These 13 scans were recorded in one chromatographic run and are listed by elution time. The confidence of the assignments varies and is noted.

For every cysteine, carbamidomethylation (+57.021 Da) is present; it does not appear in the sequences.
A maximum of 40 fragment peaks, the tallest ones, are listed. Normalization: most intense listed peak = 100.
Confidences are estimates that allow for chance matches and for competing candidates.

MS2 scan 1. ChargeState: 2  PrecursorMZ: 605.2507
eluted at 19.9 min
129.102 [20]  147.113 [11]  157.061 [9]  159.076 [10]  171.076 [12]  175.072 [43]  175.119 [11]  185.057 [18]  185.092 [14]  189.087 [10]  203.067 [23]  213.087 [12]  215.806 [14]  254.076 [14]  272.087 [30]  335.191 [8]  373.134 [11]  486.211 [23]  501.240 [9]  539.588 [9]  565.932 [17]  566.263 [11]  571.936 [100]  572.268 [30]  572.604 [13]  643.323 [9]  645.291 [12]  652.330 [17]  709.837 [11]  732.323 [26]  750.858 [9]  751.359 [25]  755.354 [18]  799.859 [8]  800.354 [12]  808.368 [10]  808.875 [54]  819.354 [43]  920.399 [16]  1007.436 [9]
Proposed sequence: DSSTSSYM(+15.99)TSK (prob. 0.99)
Intensity explained: 38%
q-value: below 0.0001
Protein's organism: Ectocarpus siliculosus
Interpreted peaks: 129.102 is y1-H2O, 147.113 is y1, 175.072 is a2, 185.057 is b2-H2O, 203.067 is b2, 272.087 is b3-H2O, 335.191 is y3, 373.134 is b4-H2O, 645.291 is y5, 732.323 is y6, 755.354 is y7-CH4SO, 819.354 is y7, 920.399 is y8, 1007.436 is y9

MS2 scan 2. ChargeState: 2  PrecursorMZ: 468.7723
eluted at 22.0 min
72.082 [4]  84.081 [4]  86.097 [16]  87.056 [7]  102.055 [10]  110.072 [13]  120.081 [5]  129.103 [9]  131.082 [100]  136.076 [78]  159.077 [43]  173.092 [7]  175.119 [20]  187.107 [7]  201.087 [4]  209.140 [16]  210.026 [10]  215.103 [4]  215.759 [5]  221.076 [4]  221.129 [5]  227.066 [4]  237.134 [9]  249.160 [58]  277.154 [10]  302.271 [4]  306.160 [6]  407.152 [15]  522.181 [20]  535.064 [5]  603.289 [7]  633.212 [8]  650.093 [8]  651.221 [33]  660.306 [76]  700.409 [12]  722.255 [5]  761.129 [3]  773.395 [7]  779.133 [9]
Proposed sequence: HVAQLAAAR (prob. 0.90)
Intensity explained: 13%
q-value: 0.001
Protein's organism: Ectocarpus siliculosus
Interpreted peaks: 72.082 is immonium V, 86.097 is immonium L/I, 110.072 is immonium H, 175.119 is y1, 209.140 is a2, 237.134 is b2, 700.409 is y7

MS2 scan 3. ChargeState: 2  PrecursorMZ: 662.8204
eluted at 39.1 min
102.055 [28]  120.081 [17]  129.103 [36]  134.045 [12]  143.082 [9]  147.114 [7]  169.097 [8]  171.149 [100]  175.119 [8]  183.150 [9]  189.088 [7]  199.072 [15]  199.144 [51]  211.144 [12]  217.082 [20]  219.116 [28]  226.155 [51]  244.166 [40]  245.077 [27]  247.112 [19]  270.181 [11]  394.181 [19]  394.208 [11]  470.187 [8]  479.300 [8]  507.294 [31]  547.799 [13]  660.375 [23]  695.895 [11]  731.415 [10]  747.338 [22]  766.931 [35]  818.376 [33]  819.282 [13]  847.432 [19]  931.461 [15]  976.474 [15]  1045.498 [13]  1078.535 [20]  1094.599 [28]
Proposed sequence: M(+15.99)VFIAGEGGGAGSR (prob. 0.90)
Intensity explained: 24%
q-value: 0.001
Interpreted peaks: 102.055 is immonium E, 120.081 is immonium F, 175.119 is y1, 219.116 is a2, 247.112 is b2, 394.181 is b3, 747.338 is y9, 818.376 is y10, 931.461 is y11, 1078.535 is y12

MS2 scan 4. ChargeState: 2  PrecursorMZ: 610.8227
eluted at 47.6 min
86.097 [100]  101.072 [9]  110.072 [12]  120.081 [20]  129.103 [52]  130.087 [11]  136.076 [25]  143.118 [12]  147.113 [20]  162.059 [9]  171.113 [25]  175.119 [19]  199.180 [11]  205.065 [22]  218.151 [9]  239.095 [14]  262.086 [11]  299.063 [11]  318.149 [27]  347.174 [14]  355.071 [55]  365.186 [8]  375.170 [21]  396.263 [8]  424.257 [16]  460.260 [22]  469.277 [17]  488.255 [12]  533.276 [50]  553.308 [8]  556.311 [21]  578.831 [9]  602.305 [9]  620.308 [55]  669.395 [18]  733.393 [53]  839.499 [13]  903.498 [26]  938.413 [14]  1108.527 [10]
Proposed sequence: LGM(+15.99)GLLSPAM(+15.99)AK (prob. 0.99)
Intensity explained: 73%
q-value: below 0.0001
Protein's organism: Ectocarpus siliculosus
Interpreted peaks: 86.097 is immonium L/I, 129.103 is y1-H2O, 130.087 is y1-NH3, 143.118 is a2, 147.113 is y1, 171.113 is b2, 205.065 is internal-GM(+15.99), 218.151 is y2, 262.086 is internal-GM(+15.99)G, 318.149 is b3, 347.174 is y3-H2O, 365.186 is y3, 375.170 is b4, 424.257 is b5-CH4SO, 460.260 is a5, 469.277 is y5-CH4SO, 488.255 is b5, 533.276 is y5, 556.311 is y6-CH4SO, 602.305 is precursor-NH3^2, 620.308 is y6, 669.395 is y7-CH4SO, 733.393 is y7, 839.499 is y9-CH4SO, 903.498 is y9

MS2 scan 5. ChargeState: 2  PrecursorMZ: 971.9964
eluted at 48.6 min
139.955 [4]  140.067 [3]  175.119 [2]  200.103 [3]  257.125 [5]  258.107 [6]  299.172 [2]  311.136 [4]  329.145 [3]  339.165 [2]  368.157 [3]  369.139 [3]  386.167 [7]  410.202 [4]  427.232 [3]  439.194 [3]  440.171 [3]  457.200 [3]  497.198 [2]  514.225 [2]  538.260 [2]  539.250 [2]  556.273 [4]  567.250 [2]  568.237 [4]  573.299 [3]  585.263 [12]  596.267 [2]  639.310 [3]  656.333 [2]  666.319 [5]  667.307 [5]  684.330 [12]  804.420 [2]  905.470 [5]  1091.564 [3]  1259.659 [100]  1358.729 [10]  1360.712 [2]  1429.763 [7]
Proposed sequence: GAQEQAVPASVTATTGAVER (prob. 0.90)
Intensity explained: 85%
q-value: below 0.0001
Protein's organism: Ectocarpus siliculosus
Interpreted peaks: 175.119 is y1, 200.103 is internal-AQ, 257.125 is b3, 258.107 is internal-QE, 299.172 is internal-QAV, 311.136 is internal-AQE-H2O, 329.145 is internal-AQE, 368.157 is b4-H2O, 369.139 is b4-NH3, 386.167 is b4, 497.198 is b5-NH3, 514.225 is b5, 567.250 is b6-H2O, 568.237 is b6-NH3, 573.299 is y12-NH3^2, 585.263 is b6, 656.333 is a7, 666.319 is b7-H2O, 667.307 is b7-NH3, 684.330 is b7, 804.420 is y8, 905.470 is y9, 1091.564 is y11, 1259.659 is y13, 1358.729 is y14, 1429.763 is y15

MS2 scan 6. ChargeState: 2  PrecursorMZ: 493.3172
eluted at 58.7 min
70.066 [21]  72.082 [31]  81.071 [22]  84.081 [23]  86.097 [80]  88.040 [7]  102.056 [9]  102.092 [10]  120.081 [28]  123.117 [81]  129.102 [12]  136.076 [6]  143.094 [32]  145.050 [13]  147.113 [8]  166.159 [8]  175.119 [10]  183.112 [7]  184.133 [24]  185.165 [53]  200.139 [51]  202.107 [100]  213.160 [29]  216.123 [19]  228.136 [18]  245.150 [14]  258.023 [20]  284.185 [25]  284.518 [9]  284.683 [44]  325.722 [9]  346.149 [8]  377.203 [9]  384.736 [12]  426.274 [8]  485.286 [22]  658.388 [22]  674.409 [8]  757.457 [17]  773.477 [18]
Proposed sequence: IVVAILTEK (prob. 0.98)
Intensity explained: 29%
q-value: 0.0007
Protein's organism: Ectocarpus siliculosus
Interpreted peaks: 72.082 is immonium V, 84.081 is immonium K-NH3, 86.097 is immonium L/I, 102.056 is immonium E, 129.102 is y1-H2O, 147.113 is y1, 185.165 is a2, 213.160 is b2, 377.203 is y3, 674.409 is y6, 773.477 is y7

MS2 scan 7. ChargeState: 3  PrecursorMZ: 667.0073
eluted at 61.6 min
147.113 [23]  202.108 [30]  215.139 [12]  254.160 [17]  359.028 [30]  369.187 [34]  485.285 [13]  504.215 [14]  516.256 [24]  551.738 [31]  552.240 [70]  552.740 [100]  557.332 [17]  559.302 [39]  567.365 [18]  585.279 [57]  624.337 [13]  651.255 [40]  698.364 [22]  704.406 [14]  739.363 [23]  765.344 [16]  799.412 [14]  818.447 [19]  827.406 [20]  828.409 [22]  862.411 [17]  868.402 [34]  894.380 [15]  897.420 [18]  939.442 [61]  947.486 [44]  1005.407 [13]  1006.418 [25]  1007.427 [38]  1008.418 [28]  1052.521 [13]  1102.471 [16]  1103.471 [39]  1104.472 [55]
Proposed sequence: KSVELFNELAEDADKYK (prob. 0.99)
Intensity explained: 23%
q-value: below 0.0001
Protein's organism: Ectocarpus siliculosus
Interpreted peaks: 147.113 is y1, 557.332 is b5, 624.337 is y5, 704.406 is b6, 739.363 is y6, 818.447 is b7, 868.402 is y7, 939.442 is y8, 947.486 is b8, 1052.521 is y9

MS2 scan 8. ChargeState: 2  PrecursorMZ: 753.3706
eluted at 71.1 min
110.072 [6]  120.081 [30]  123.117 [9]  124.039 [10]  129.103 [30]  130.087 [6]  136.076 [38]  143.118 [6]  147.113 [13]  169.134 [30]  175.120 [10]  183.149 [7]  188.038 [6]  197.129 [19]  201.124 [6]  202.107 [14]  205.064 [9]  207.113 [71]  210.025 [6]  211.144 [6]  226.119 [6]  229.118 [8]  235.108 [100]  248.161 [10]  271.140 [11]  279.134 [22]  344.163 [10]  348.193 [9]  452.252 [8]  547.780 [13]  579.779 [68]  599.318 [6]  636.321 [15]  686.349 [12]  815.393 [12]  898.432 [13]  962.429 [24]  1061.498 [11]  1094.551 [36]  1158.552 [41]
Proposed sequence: AYLPVM(+15.99)ESFGFTK (prob. 0.99)
Intensity explained: 83%
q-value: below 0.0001
Protein's organism: Ectocarpus siliculosus
Interpreted peaks: 120.081 is immonium F, 129.103 is y1-H2O, 130.087 is y1-NH3, 136.076 is immonium Y, 147.113 is y1, 169.134 is internal-PV-CO, 183.149 is internal-LP-CO, 197.129 is internal-PV, 207.113 is a2, 211.144 is internal-LP, 235.108 is b2, 248.161 is y2, 344.163 is internal-PVM(+15.99), 348.193 is b3, 452.252 is y4, 547.780 is y10-CH4SO^2, 579.779 is y10^2, 599.318 is y5, 636.321 is y11^2, 686.349 is y6, 815.393 is y7, 898.432 is y8-CH4SO, 962.429 is y8, 1061.498 is y9, 1094.551 is y10-CH4SO, 1158.552 is y10

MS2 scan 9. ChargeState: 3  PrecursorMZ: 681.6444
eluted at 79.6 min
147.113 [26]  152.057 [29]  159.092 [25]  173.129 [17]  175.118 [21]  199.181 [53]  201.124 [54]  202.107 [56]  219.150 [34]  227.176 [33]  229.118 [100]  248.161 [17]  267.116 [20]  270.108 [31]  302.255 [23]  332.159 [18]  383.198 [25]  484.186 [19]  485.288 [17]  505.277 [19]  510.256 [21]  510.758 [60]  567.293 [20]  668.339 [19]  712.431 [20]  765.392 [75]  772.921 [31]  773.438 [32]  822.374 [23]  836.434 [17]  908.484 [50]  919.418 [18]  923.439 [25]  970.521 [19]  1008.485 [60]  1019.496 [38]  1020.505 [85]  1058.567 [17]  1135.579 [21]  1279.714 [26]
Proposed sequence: EGSFPGDMTLGGEPYAWTK (prob. 0.90)
Intensity explained: 24%
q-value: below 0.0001
Protein's organism: Ectocarpus siliculosus
Interpreted peaks: 147.113 is y1, 159.092 is immonium W, 248.161 is y2, 270.108 is internal-PGD, 332.159 is internal-SFP, 383.198 is y6^2, 505.277 is y4, 668.339 is y5, 765.392 is y6, 1008.485 is y9

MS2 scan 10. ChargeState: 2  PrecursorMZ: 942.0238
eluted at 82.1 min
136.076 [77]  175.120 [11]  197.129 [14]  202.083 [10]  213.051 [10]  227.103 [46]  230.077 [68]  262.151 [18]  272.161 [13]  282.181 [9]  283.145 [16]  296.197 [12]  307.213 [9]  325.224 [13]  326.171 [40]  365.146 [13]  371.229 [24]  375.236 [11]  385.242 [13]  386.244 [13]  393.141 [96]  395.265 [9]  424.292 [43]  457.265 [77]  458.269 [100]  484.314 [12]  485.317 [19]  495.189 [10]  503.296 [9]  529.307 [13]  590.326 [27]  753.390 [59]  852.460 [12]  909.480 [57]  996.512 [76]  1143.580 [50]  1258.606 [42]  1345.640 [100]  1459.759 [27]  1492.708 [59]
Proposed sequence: KPVVPGDVLVMEMELVK (prob. 0.60)
Interpreted peaks: 307.213 is b3-H2O, 325.224 is b3, 424.292 is b4, 1459.759 is y13
Further peaks fit a co-eluting peptide: NDYFSDFSGVYSQISR/2 at m/z 942.92, with 175.120 is y1, 230.077 is b2, 262.151 is y2, 375.236 is y3, 393.141 is b3, 503.296 is y4, 590.326 is y5, 753.390 is y6, 852.460 is y7, 909.480 is y8, 996.512 is y9, 1143.580 is y10, 1258.606 is y11, 1345.640 is y12, 1492.708 is y13

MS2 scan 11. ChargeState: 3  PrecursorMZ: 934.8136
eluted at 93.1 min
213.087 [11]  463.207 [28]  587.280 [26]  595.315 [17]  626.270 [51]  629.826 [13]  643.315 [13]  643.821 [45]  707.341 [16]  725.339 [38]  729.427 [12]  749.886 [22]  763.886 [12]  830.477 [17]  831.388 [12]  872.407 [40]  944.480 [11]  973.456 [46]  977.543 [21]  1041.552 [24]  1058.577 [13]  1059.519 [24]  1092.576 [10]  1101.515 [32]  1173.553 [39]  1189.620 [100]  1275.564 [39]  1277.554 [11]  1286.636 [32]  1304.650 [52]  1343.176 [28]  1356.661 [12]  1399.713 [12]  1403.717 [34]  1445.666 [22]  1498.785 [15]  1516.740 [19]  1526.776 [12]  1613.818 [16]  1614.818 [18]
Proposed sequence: AYVRDPELDNLLVDPDFTAQILER (prob. 0.99)
Intensity explained: 52%
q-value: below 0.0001
Protein's organism: Ectocarpus siliculosus
Interpreted peaks: 213.087 is internal-DP, 587.280 is b10^2, 595.315 is y10^2, 643.821 is b11^2, 729.427 is y6, 830.477 is y7, 831.388 is b7, 944.480 is b8, 977.543 is y8, 1059.519 is b9, 1092.576 is y9, 1173.553 is b10, 1189.620 is y10, 1286.636 is b11, 1304.650 is y11, 1399.713 is b12, 1403.717 is y12, 1498.785 is b13, 1613.818 is b14, 1614.818 is b14 13C

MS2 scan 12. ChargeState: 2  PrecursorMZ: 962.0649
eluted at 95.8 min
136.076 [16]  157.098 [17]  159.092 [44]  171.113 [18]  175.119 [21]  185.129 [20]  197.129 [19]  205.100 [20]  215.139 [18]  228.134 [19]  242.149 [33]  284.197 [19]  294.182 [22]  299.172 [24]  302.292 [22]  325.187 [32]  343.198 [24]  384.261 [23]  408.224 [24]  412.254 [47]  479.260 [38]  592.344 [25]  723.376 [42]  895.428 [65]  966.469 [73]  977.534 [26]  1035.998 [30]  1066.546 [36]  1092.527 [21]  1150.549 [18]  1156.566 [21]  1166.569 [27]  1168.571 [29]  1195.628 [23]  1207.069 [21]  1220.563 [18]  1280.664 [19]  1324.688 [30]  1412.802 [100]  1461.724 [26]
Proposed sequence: ALVAGVPNLAVLETLDTVK (prob. 0.60)
Interpreted peaks: 185.129 is b2, 284.197 is b3, 384.261 is a5, 412.254 is b5, 592.344 is y11-H2O^2, 1412.802 is y13

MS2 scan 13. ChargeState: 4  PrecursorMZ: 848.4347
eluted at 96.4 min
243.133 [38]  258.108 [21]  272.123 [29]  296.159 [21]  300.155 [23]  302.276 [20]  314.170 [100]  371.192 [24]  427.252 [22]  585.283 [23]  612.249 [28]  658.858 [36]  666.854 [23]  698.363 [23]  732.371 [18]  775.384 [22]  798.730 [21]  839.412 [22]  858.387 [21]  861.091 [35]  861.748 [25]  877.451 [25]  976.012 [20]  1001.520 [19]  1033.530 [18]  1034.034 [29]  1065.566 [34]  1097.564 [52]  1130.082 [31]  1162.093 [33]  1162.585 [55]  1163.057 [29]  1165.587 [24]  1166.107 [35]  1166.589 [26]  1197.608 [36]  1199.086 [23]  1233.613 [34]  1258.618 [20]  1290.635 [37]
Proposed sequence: EALLEAALDAAEGADM(+15.99)LM(+15.99)VKPGMPYLDVIRR (prob. 0.60); alternatively EALLEAALDAAEGADMLM(+15.99)VKPGM(+15.99)PYLDVIRR (prob. 0.20); alternatively EALLEAALDAAEGADM(+15.99)LMVKPGM(+15.99)PYLDVIRR (prob. 0.10)
Protein's organism: Ectocarpus siliculosus
Interpreted peaks, taking the likeliest candidate: 258.108 is internal-DAA, 272.123 is internal-EAA, 296.159 is b3-H2O, 300.155 is internal-ALD, 314.170 is b3, 371.192 is internal-AALD, 427.252 is b4, 658.858 is y11^2, 698.363 is b7, 798.730 is y21^3, 976.012 is y16^2, 1033.530 is y17^2, 1034.034 is y17^2 13C, 1065.566 is y19-CH4SO^2, 1097.564 is y19^2, 1130.082 is y20-CH4SO^2, 1162.093 is y20^2, 1162.585 is y20^2 13C, 1197.608 is b12, 1290.635 is y23^2

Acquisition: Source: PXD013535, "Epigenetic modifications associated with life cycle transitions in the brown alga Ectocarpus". Sample organism: Ectocarpus siliculosus. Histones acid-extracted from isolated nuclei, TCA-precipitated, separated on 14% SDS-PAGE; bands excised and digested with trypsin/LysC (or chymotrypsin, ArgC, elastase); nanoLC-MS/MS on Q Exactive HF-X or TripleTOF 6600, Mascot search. Sample conditions: strain: Ec32; material: histones from isolated nuclei; extract: acid-extracted histones, SDS-PAGE gel band, protease digest. Cleavage enzyme: trypsin. The instrument was Q Exactive HF-X, and the fragmentation method was HCD.